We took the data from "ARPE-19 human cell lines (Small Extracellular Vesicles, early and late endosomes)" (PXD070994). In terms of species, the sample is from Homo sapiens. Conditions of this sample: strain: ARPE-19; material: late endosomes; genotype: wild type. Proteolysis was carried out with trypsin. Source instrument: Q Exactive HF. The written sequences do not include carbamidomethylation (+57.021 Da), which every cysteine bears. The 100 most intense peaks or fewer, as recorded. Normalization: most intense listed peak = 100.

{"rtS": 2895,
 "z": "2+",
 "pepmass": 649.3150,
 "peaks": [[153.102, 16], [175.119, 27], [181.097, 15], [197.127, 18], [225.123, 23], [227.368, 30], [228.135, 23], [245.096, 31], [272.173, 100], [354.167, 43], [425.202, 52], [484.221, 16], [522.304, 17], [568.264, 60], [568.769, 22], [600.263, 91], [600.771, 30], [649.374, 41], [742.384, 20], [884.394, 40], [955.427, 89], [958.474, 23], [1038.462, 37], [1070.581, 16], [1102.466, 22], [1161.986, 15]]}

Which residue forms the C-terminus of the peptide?
That is arginine (R).

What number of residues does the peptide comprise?
11 amino acid residues.

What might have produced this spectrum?
[Gln->pyro-Glu]-QLEAMVQQDPR
Assignment confidence: 0.99

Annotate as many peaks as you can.
175.119: y1, 272.173: y2, 742.384: y6, 225.123: b2, 354.167: b3, 425.202: b4, 197.127: a2

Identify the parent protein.
Trafficking protein particle complex subunit 12 (TRAPPC12, Q8WVT3), residues 676 to 686.

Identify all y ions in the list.
y1, y2 and y6.

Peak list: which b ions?
b2, b3 and b4.